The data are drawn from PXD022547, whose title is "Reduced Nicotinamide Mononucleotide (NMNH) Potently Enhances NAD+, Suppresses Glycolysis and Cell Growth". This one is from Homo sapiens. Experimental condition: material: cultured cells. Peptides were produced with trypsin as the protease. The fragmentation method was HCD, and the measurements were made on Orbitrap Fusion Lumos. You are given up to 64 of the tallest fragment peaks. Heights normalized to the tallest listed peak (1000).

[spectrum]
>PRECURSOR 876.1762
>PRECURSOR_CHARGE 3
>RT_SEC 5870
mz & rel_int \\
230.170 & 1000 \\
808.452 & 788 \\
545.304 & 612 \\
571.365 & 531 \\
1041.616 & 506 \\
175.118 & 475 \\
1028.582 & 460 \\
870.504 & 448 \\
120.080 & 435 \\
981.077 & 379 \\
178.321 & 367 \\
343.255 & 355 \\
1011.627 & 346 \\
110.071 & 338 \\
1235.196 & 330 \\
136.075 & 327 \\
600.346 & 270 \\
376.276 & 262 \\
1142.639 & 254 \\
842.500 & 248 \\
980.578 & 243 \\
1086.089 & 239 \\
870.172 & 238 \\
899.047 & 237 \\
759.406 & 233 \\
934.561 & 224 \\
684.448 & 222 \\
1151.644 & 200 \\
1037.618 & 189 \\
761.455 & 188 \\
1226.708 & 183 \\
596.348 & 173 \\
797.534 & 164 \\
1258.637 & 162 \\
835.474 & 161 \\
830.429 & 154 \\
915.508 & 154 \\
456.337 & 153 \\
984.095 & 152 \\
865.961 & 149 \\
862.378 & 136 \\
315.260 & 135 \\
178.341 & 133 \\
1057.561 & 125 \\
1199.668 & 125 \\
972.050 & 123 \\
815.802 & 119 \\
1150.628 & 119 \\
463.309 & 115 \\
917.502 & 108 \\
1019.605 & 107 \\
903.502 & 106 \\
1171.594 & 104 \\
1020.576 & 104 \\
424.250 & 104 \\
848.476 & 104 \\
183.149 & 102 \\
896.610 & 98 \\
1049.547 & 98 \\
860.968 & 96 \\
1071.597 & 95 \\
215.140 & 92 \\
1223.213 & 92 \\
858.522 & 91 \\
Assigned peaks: 175.12 y1 | 545.30 y4 | 759.41 y6 | 830.43 y7 | 1057.56 y9 | 1171.59 y10 | 1258.64 y11 | 808.45 y12(2+) | 865.96 y13(2+) | 915.51 y14(2+) | 972.05 y15(2+) | 1028.58 y16(2+) | 1086.09 y17(2+) | 1142.64 y18(2+) | 343.26 b1 | 456.34 b2 | 571.37 b3 | 684.45 b4 | 797.53 b5 | 896.61 b6 | 1011.63 b7 | 842.50 b11(2+) | 899.05 b12(2+) | 934.56 b13(2+) | 984.10 b14(2+) | 1041.62 b15(2+) | 1226.71 b18(2+) | 315.26 a1 | 870.17 parent-H2O(3+) | 870.50 parent-NH3(3+) | 230.17 intact tag
Candidate sequences:
* [+229.1629]-LLDLLVDK[+229.1629]SNNLAVDQLER: very high
Monoisotopic mass: 2625.5107 Da | Share of listed intensity explained: 61% | Cleavages seen: 16 of 18